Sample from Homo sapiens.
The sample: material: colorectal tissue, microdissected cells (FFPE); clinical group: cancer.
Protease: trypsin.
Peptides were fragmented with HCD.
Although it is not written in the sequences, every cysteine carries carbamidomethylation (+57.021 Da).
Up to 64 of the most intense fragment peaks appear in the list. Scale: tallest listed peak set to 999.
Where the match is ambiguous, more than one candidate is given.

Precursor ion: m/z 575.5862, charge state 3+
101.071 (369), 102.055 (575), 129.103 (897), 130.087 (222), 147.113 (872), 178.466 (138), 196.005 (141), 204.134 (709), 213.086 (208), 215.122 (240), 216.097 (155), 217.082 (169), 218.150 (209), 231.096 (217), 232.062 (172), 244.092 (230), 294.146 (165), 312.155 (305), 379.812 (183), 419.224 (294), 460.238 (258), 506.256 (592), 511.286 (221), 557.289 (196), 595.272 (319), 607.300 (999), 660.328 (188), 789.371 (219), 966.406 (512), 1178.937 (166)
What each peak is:
ion	m/z
y1 +K	147.113
y2 +G	204.134
y4 +SQ	419.224
y5 +S	506.256
y6 +T	607.300
y9 +DDE	966.406
b2 +ET	231.096
y1-H2O	129.103
y1-NH3	130.087
b2-H2O	213.086
b3-H2O	312.155
a1	102.055
int. SQ	216.097
int. QD	244.092
Imm-Q	101.071
Top hit: ETVETAQDDETSSQGK (confidence 90%)
Molecular formula: C67H109N19O34
Matched intensity: 71%
Protein match: Dedicator of cytokinesis protein 11 (DOCK11, Q5JSL3)
Neutral mass: 1723.737 Da
Order not shown by the fragments: E1-T2, V3-Q7, D8-E10, S13-Q14